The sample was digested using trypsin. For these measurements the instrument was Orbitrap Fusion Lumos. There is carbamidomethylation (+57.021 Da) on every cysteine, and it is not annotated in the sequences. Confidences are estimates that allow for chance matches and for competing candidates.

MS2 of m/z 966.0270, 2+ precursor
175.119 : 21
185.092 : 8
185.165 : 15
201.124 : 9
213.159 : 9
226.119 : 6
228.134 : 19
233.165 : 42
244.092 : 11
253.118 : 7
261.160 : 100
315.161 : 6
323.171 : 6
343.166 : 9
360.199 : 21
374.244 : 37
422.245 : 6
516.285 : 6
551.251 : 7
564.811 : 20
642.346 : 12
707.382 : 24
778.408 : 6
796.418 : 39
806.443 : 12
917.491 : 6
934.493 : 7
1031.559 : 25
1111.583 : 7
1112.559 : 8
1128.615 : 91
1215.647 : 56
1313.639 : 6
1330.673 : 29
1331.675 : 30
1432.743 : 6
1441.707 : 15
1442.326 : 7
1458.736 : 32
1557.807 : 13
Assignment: LFVIQDSPPQVSFIGQR
Confidence: 0.50
Other possibilities: LFIVQDSPPQVSFIGQR 0.45
These differ by one swap of neighbours.
Assignments (top candidate):
175.119 : 21 "y_1"
185.092 : 8 "internal SP"
185.165 : 15 "internal VI-CO"
201.124 : 9 "none"
213.159 : 9 "internal VI"
226.119 : 6 "internal PQ"
228.134 : 19 "internal QV"
233.165 : 42 "a_2"
244.092 : 11 "internal QD"
253.118 : 7 "none"
261.160 : 100 "b_2"
315.161 : 6 "none"
323.171 : 6 "internal PPQ"
343.166 : 9 "none"
360.199 : 21 "y_3"
374.244 : 37 "none"
422.245 : 6 "none"
516.285 : 6 "y_9^2+"
551.251 : 7 "none"
564.811 : 20 "y_10^2+"
642.346 : 12 "none"
707.382 : 24 "y_6"
778.408 : 6 "none"
796.418 : 39 "none"
806.443 : 12 "y_7"
917.491 : 6 "y_8-NH3"
934.493 : 7 "none"
1031.559 : 25 "y_9"
1111.583 : 7 "y_10-NH3"
1112.559 : 8 "none"
1128.615 : 91 "y_10"
1215.647 : 56 "y_11"
1313.639 : 6 "y_12-NH3"
1330.673 : 29 "y_12"
1331.675 : 30 "y_12 13C"
1432.743 : 6 "none"
1441.707 : 15 "y_13-NH3"
1442.326 : 7 "none"
1458.736 : 32 "none"
1557.807 : 13 "none"